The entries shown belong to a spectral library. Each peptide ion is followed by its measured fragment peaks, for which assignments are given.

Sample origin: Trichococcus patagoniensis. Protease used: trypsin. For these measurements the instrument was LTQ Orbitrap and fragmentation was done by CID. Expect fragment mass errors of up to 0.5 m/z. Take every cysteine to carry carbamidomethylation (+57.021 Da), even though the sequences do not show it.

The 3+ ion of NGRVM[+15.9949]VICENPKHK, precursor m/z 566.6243
337.1 / 0.04; 371.0 / 0.03; 379.7 / 0.11; 394.0 / 0.03; 465.0 / 0.03;
473.7 / 0.04 b8(2+); 491.2 / 0.03 y4-18; 509.3 / 0.07 y4; 513.4 / 0.05 y8(2+); 523.9 / 0.05;
526.3 / 0.03; 539.5 / 1.00; 545.4 / 0.56; 546.2 / 0.04; 549.2 / 0.07;
555.1 / 0.31; 557.5 / 0.03; 560.7 / 0.21 prec-18(3+); 574.0 / 0.04 b5; 595.3 / 0.03 b10(2+);
673.2 / 0.20 b6; 674.2 / 0.05 b6 13C; 699.4 / 0.04; 707.9 / 0.08 b12(2+); 735.5 / 0.12 y6-17;
744.7 / 0.04; 752.3 / 0.04 y6; 754.0 / 0.05; 767.4 / 0.53 b13-18(2+); 768.0 / 0.22;
776.6 / 0.19 b13(2+); 785.6 / 0.45; 786.4 / 0.10; 787.4 / 0.04; 877.6 / 0.04;
894.5 / 0.09 y7-18; 912.3 / 0.06 y7; 1075.5 / 0.05 b9; 1189.3 / 0.08 b10; 1190.3 / 0.04 b10 13C
Match probability: 0.99